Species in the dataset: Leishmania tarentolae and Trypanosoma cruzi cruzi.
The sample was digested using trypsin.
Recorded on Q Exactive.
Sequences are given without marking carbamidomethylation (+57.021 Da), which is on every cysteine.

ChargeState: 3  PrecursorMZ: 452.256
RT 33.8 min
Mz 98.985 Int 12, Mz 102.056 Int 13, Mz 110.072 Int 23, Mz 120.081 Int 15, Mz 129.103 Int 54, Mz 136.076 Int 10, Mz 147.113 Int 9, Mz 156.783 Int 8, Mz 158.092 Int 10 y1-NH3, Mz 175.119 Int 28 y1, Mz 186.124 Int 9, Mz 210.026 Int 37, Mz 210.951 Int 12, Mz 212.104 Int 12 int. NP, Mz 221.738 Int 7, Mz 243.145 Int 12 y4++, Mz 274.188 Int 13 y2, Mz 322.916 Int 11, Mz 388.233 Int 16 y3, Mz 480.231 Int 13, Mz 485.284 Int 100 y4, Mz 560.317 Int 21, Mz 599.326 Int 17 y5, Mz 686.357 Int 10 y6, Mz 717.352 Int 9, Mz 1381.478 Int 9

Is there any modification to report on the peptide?
No, there is none to report.

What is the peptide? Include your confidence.
KSRPSLSNPNVR, probability 99%

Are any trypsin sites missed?
Missed sites: 1, after K1.

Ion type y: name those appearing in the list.
y1, y2, y3, y4, y5 and y6.

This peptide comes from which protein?
Uncharacterized protein (LtaPh_1507700, A0A640KDV4, Leishmania tarentolae), residues 496 to 507.

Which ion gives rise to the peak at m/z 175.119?
The ion at m/z 175.119 is y1, corresponding to the last residue (R), charge 1+.